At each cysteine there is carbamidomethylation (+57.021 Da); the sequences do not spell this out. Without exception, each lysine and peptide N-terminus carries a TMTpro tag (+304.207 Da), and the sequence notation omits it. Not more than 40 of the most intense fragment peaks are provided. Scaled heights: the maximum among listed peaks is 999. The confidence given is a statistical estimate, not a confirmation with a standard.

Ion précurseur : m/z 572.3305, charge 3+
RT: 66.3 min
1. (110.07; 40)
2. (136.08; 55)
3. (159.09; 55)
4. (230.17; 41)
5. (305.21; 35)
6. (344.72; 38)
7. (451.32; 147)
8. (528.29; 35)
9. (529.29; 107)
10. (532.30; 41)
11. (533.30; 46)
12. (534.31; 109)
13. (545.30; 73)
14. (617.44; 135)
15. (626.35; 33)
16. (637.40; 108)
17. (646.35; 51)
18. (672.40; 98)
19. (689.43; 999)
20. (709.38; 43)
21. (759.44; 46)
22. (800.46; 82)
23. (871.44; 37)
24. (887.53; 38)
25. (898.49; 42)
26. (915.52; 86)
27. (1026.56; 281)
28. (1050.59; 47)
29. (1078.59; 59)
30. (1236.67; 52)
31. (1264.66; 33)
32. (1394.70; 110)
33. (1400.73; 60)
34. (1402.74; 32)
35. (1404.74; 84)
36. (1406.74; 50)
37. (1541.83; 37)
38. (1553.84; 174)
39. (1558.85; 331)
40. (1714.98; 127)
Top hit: RLDPEYWK
Probability correct: 99%
Modifications: only the fixed ones
Calculated mass: 1713.9699 Da
Precursor error: -0.2 ppm
Explained intensity: 57%
Taxon: Rattus norvegicus
Precursor neutral mass: 1713.970 Da
Residues the ladder does not order: R1-D3, P4-E5
Identified fragments: 451.32: y1, 637.40: y2, 800.46: y3, 1026.56: y5, 689.43: b3, 915.52: b5, 1078.59: b6, 1264.66: b7, 672.40: b3-NH3, 898.49: b5-NH3, 887.53: a5, 1050.59: a6, 1236.67: a7, 1714.98: parent, 136.08: imm(Y), 159.09: imm(W), 305.21: cleaved tag

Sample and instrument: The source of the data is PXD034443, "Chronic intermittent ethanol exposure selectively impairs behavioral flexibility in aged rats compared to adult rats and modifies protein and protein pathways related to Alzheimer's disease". The sample was prepared from Rattus norvegicus. Experimental condition: material: hippocampus; time: young adult (8 weeks old at start); tmt mix: ethanol gavage and water gavage rats; fraction: 7. Proteins were cut into peptides with trypsin. Instrument = Q Exactive HF.